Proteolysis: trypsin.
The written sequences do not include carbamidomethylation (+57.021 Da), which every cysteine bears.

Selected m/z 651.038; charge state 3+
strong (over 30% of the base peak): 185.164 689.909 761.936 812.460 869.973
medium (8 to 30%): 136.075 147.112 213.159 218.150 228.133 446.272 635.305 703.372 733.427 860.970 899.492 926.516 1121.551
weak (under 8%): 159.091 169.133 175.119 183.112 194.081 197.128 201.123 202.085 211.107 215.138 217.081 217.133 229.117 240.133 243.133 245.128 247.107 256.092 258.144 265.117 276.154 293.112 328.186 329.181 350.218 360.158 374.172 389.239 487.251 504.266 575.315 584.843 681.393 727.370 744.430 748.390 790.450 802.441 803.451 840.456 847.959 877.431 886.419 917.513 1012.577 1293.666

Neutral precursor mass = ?
First m/z − 1.00728, then × 3: 1950.092 Da.

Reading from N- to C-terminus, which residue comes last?
R (arginine).

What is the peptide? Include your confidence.
VLDTGSPIRIPVGAETLGR
Chance of being right: 99%

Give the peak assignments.
int(PV-CO) (169.133) | y1 (175.119) | a2 (185.164) | int(PV) (197.128) | int(LD-CO) (201.123) | b2 (213.159) | int(TL) (215.138) | int(DT) (217.081) | int(VGA) (228.133) | int(LD) (229.117) | b3 (328.186) | y4 (446.272) | y5 (575.315) | y11++ (584.843) | y13-NH3++ (681.393) | y13++ (689.909) | y7 (703.372) | y14++ (733.427) | y15++ (761.936) | y8 (802.441) | y16-H2O++ (803.451) | y16++ (812.460) | y17-H2O++ (860.970) | y17++ (869.973) | y9 (899.492) | y18-H2O++ (917.513) | y18++ (926.516) | y10 (1012.577)

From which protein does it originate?
ATP synthase subunit beta (AaeL_AAEL003393, Q17FL3, Aedes aegypti), residues 101 to 119; the same sequence is also encoded elsewhere (other genes: 3).

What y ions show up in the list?
y1, y4, y5, y7, y8, y9, y10, y11, y13, y14, y15, y16, y17 and y18.

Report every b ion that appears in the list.
b2 and b3.

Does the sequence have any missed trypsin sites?
1, located after R9.